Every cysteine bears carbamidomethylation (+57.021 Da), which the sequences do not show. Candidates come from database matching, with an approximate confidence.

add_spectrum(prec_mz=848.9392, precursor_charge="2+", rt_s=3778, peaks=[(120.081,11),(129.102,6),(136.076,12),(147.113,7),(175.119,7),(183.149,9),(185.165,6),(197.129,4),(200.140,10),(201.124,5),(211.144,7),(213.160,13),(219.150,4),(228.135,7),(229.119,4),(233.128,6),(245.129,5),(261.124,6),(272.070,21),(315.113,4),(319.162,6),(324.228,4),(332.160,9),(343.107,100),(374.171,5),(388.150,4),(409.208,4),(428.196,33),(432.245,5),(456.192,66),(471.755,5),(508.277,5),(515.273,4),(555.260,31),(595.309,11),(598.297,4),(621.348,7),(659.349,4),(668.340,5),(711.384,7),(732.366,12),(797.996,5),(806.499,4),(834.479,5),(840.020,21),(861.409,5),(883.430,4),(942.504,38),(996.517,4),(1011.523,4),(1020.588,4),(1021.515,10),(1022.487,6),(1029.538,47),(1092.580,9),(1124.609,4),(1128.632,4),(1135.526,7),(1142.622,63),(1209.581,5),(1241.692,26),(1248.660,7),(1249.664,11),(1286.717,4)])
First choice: CQ(-nh3)ALVLSPLHYLGDK, probability 75%
Observed mass: 1695.864 Da
Assigned peaks: y1-H2O at 129.102; Imm-Y at 136.076; y1 at 147.113; int(PL-CO) at 183.149; int(LV-CO) at 185.165; int(LS) at 201.124; int(PL) at 211.144; int(LV) at 213.160; b2 at 272.070; a3 at 315.113; y3 at 319.162; b3 at 343.107; a4 at 428.196; y4 at 432.245; b4 at 456.192; y8++ at 471.755; y9++ at 515.273; b5 at 555.260; y5 at 595.309; y11++ at 621.348; b6 at 668.340; y6 at 732.366; y8 at 942.504; y9-H2O at 1011.523; y9 at 1029.538; y10-H2O at 1124.609; y10 at 1142.622; y11 at 1241.692

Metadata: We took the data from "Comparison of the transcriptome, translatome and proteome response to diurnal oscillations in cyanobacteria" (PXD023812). organism=Synechocystis sp. PCC 6803 substr. GT-I. The sample: strain: PCC 6803 substrain GT-I; material: cells; medium: BG-11; setting: turbidostat photobioreactor, artificial day-night light regime, 7% CO2. Enzyme: trypsin. MS2 spectra: HCD, acquired on Q Exactive HF.